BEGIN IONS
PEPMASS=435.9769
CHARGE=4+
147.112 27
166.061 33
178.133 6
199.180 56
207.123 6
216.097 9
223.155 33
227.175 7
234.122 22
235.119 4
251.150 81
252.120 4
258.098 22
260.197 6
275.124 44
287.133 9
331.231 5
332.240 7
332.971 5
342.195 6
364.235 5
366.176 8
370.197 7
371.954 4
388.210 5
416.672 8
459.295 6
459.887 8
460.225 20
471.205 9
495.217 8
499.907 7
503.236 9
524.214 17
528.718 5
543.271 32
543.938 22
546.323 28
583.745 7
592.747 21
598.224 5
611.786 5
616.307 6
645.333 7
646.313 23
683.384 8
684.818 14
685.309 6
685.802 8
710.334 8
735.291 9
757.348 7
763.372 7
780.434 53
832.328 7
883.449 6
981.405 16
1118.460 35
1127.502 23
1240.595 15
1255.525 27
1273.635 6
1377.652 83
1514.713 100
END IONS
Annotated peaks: 147.112 (y1) | 199.180 (a2) | 207.123 (int(PH-CO)) | 216.097 (int(SQ)) | 227.175 (b2) | 235.119 (int(PH)) | 251.150 (b4^2) | 260.197 (y2) | 275.124 (int(HH)) | 287.133 (int(SQA)) | 331.231 (y3) | 342.195 (y6^2) | 364.235 (b3) | 366.176 (int(HLD)) | 388.210 (int(IHH)) | 459.295 (y4) | 459.887 (y12^3) | 495.217 (int(HLDE)) | 503.236 (int(HHLD)) | 543.271 (y14^3) | 546.323 (y5) | 683.384 (y6) | 780.434 (y7) | 883.449 (y8) | 1127.502 (y10) | 1240.595 (y11) | 1377.652 (y12) | 1514.713 (y13)
What it could be:
1) IIHHLDECPHSQALK, probability 0.99
Mods: none; Formula: C76H121N23O22S; Calculated mass: 1739.8777 Da; Error: +0.4 ppm; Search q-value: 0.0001; Protein: Anterior gradient protein 2 homolog (AGR2, O95994); Species: Homo sapiens; Termini: one end was not made by the enzyme; Residues whose order the peaks leave open: D6-E7

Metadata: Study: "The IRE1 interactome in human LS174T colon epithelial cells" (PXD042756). The origin of the sample is Homo sapiens. Proteolysis: trypsin. The instrument in this experiment was Q Exactive. Note that fragments of known charge are reported as if singly charged.